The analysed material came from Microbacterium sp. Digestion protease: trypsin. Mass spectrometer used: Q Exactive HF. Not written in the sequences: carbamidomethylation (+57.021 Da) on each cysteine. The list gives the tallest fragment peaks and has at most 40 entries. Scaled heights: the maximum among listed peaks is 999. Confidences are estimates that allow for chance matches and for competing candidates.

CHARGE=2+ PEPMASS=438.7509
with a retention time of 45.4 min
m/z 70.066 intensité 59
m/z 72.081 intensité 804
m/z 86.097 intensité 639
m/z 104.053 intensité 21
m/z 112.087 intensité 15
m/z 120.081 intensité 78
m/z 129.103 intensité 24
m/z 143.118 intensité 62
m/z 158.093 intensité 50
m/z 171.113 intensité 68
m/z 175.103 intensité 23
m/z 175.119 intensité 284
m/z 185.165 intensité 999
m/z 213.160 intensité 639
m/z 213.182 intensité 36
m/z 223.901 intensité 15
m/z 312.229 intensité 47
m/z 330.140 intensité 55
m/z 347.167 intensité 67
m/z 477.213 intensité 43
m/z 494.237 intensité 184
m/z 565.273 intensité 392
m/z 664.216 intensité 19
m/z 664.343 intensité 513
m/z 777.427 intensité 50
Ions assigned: {"175.119": "y1", "347.167": "y3", "494.237": "y4", "565.273": "y5", "664.343": "y6", "777.427": "y7", "213.160": "b2", "312.229": "b3", "158.093": "y1-NH3", "330.140": "y3-NH3", "477.213": "y4-NH3", "185.165": "a2", "143.118": "int. VA-CO", "171.113": "int. VA", "72.081": "imm V", "86.097": "imm L/I", "112.087": "imm R-NH3", "120.081": "imm F"}
Possible peptides:
* VLVAFGDR, confident
Elemental formula: C40H65N11O11 | Precursor error: +0.8 ppm | Bonds covered: 6 of 7 | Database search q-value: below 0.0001 | Neutral mass: 875.487 Da